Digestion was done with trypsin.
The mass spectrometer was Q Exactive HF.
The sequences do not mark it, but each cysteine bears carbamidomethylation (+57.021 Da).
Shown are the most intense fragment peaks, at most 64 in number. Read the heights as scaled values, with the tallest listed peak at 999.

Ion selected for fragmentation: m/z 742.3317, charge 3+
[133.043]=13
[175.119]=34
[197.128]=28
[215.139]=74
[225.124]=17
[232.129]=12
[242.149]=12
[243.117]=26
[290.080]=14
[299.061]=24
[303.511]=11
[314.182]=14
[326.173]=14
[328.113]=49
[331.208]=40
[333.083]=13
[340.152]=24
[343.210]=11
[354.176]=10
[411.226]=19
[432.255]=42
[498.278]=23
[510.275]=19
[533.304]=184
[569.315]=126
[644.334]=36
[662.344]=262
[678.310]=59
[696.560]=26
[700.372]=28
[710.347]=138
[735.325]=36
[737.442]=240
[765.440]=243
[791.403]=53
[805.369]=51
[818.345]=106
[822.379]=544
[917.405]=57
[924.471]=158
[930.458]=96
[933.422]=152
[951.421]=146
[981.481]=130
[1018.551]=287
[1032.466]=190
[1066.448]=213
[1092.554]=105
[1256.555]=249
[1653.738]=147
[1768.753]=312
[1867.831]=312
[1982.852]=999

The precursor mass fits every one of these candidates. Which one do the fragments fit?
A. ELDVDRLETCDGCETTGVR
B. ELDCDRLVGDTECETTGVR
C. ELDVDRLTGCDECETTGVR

Answer: C
Count of matched b and y ions: 10 for A, 9 for B and 12 for C.

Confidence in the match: almost certain, 99%
Ion assignments:
* 133.04 = C(cam) immonium
* 175.12 = y1+
* 215.14 = a2+
* 225.12 = b2-H2O+
* 290.08 = int EC
* 314.18 = y3-NH3+
* 331.21 = y3+
* 340.15 = b3-H2O+
* 432.26 = y4+
* 533.30 = y5+
* 644.33 = y6-H2O+
* 662.34 = y6+
* 710.35 = b6-H2O+
* 822.38 = y7+
* 924.47 = b8-H2O+
* 933.42 = y8-H2O+
* 951.42 = y8+
* 1066.45 = y9+
* 1256.56 = b11-H2O+
* 1653.74 = y14+
* 1768.75 = y15+
* 1867.83 = y16+
* 1982.85 = y17+